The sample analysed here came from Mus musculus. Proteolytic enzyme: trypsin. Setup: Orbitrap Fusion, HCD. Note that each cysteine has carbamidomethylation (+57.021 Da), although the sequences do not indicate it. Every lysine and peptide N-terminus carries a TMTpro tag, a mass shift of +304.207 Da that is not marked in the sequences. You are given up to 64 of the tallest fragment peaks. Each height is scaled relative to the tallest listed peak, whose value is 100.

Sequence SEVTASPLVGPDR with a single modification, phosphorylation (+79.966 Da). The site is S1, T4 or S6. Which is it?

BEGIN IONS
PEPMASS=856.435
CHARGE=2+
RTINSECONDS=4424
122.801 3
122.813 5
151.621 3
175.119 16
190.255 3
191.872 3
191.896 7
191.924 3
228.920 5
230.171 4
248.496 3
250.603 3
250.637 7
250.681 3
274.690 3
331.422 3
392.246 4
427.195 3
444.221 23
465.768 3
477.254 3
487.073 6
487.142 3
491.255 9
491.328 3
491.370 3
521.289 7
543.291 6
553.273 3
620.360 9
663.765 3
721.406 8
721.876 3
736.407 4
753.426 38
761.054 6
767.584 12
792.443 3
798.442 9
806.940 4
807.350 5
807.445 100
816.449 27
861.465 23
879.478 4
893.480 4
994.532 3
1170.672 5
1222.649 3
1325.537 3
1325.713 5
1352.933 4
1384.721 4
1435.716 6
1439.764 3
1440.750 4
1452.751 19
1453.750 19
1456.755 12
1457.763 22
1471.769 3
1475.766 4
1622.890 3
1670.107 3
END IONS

S6 is the site: SEVTAS[Phospho]PLVGPDR. When tested against b4 at 721.406 and b5 at 792.443, the placement at S6 holds and the placement at T4 does not. Placement on S6 fits b2 at 521.289, b3 at 620.360 and b4 at 721.406; placement on S1 does not.

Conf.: 99%
Peaks accounted for:
175.119,y1
444.221,y4
543.291,y5
753.426,y7
392.246,b1
521.289,b2
620.360,b3
721.406,b4
792.443,b5
427.195,y4-NH3
893.480,y9-H3PO4
994.532,y10-H3PO4
1222.649,y12-H3PO4
861.465,b6-H3PO4
1170.672,b9-H3PO4
1439.764,b12-H3PO4
807.445,precursor-H3PO4^2+